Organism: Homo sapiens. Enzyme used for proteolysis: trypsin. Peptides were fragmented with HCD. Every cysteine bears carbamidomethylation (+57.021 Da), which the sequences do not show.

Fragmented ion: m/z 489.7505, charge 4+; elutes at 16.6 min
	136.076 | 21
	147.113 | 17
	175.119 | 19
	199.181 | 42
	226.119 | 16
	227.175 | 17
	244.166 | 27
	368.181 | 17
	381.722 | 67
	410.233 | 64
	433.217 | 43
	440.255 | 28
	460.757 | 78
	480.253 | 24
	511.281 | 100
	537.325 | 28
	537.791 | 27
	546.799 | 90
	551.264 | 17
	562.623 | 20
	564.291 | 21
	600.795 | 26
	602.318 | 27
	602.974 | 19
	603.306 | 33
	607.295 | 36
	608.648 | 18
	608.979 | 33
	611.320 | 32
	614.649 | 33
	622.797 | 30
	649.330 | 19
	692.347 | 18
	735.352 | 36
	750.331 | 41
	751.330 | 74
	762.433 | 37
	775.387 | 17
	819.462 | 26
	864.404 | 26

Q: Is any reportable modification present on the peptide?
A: Yes, as follows: carbamylation on the N-terminus.

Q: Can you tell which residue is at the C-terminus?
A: Lysine (K).

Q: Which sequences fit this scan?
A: [Carbamyl]-AGVHAQQEATTGPGAHRPK - firm, 99%

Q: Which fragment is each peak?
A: {"y1": 147.113, "int. PGA": 226.119, "y2": 244.166, "b7++": 368.181, "y7++": 381.722, "y8++": 410.233, "y9++": 460.757, "y10++": 511.281, "y4": 537.325, "y11-H2O++": 537.791, "y11++": 546.799, "y16+++": 562.623, "y12-H2O++": 602.318, "b6": 607.295, "y12++": 611.320, "y18+++": 614.649, "b7": 735.352, "y7": 762.433, "y8": 819.462, "b8": 864.404}

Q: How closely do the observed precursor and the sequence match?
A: That is an error of +0.4 ppm, since the calculated m/z is 489.7503.

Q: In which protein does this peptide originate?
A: Structure-specific endonuclease subunit SLX4 (SLX4, Q8IY92), residues 1639 to 1657.

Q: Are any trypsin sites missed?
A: Count: 0.